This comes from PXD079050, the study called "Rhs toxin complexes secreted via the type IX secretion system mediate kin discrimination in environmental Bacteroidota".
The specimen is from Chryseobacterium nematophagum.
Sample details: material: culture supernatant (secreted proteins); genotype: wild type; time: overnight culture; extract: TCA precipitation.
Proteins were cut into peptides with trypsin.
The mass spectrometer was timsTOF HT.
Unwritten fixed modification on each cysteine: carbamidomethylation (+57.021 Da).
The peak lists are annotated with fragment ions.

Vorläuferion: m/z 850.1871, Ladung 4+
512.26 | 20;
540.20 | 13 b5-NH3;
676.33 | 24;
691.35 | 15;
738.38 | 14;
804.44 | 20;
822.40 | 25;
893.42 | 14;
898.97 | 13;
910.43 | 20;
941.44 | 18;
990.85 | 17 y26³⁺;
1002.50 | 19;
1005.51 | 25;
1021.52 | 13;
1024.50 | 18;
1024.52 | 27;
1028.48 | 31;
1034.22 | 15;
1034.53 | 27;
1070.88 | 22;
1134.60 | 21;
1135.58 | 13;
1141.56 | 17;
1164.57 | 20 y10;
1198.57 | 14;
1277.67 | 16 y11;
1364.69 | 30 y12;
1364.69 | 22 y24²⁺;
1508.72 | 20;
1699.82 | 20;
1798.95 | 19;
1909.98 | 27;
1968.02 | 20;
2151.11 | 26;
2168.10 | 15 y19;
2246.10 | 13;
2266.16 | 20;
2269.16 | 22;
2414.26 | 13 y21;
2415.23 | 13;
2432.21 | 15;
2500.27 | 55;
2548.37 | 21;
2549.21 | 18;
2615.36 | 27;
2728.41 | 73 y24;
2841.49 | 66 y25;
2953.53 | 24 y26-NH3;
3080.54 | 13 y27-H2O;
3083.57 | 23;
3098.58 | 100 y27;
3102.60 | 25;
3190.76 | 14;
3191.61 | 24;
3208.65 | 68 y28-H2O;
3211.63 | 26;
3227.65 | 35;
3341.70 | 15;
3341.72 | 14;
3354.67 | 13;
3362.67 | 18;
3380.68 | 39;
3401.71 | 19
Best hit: GNQQEINLSFVEKGNYVISIETENETVSKK (good, 90%)
Molecular formula: C147H237N39O53
Precursor mass error: +4.2 ppm
Explained intensity: 32%
Bonds covered: 9 of 29
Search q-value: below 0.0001
Source protein: T9SS C-terminal target domain-containing protein (D1632_13610, A0A3M7L9H3)
Location: 246-275
Species: Chryseobacterium nematophagum
Order taken from the database: G1-Q3, N7-S9, F10-V11, E12-I18, E21-K30